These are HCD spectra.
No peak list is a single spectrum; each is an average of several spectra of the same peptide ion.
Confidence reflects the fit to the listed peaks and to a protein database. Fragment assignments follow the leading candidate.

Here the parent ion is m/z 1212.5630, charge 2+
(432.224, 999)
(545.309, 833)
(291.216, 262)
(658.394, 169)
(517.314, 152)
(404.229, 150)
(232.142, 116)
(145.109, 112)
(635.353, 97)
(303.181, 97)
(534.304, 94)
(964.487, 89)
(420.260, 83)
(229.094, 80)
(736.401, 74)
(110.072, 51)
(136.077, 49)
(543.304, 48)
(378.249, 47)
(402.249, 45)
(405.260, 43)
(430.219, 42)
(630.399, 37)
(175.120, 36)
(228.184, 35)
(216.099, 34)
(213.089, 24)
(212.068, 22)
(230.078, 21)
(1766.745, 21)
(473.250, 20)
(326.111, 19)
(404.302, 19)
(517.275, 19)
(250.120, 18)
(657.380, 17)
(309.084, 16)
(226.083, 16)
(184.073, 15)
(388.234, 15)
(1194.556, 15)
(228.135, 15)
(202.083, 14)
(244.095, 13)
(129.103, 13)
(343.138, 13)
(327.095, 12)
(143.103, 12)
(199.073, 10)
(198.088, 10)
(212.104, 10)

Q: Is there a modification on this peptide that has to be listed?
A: Yes, list an iTRAQ 4-plex tag on the N-terminus, carbamidomethylation on C9 and an iTRAQ 4-plex tag on K19.

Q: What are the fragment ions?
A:
| m/z | ion |
|---|---|
| 145.109 | intact tag |
| 198.088 | int NT-H2O |
| 202.083 | int ND-CO |
| 213.089 | int PD |
| 216.099 | int NT |
| 226.083 | int NE-H2O |
| 229.094 | int NN |
| 230.078 | int ND |
| 232.142 | b(1) |
| 244.095 | int NE |
| 291.216 | y(1) |
| 303.181 | b(2) |
| 402.249 | y(2)-H2O |
| 404.229 | a(3) |
| 420.260 | y(2) |
| 432.224 | b(3) |
| 517.275 | y(3)-NH3 |
| 517.314 | a(4) |
| 534.304 | y(3) |
| 545.309 | b(4) |
| 630.399 | a(5) |
| 635.353 | y(4) |
| 658.394 | b(5) |
| 736.401 | y(5) |
| 964.487 | y(7) |
| 1766.745 | y(14) |

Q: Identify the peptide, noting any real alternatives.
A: (+144.10)-SAELLPDSC(+57.02)NNDNNTTNEK(+144.10) - 0.99

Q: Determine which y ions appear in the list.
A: y1, y2, y3, y4, y5, y7 and y14.

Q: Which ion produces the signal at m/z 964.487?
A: m/z 964.487 = y(7); the last 7 residues (NNTTNEK), charge 1+.

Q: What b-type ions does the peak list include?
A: b1, b2, b3, b4 and b5.